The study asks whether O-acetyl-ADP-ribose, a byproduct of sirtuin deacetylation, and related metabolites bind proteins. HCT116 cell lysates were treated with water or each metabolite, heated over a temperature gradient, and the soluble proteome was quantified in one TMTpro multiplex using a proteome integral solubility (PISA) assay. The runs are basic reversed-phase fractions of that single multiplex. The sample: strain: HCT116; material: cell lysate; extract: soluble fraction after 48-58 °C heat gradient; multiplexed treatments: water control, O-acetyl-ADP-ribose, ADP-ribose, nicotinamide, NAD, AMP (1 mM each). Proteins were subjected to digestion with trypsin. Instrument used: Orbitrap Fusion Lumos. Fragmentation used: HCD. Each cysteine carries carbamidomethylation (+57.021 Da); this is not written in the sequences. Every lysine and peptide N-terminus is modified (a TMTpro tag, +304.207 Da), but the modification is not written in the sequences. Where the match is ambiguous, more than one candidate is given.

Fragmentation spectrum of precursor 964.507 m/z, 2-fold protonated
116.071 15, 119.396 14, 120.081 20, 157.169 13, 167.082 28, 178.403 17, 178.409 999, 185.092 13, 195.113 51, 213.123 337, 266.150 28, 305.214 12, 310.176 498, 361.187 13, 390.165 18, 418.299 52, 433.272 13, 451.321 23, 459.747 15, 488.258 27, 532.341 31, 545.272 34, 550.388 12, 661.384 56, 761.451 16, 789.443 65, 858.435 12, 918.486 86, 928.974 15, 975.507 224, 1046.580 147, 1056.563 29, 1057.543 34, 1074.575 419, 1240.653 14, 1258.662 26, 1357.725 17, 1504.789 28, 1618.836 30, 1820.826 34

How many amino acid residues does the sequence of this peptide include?
Residue count: 15.

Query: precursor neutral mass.
From (m/z − 1.00728) × 2 we get 1926.999 Da.

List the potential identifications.
LNEQEGVPSVFNPPP
Confidence in the match: almost certain

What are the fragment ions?
116.071 y1+, 120.081 imm(F), 167.082 internal-PS-H2O, 185.092 internal-PS, 195.113 y2-H2O+, 213.123 y2+, 305.214 intact tag, 310.176 y3+, 361.187 internal-VFN, 418.299 b1+, 532.341 b2+, 545.272 internal-PSVFN, 661.384 b3+, 761.451 a4+, 789.443 b4+, 918.486 b5+, 975.507 b6+, 1046.580 a7+, 1056.563 b7-H2O+, 1057.543 b7-NH3+, 1074.575 b7+, 1240.653 b9-H2O+, 1258.662 b9+, 1357.725 b10+, 1504.789 b11+, 1618.836 b12+

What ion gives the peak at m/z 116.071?
Identity of m/z 116.071: y1+ - the last residue (P), charge 1+.

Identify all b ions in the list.
b1, b2, b3, b4, b5, b6, b7, b9, b10, b11 and b12.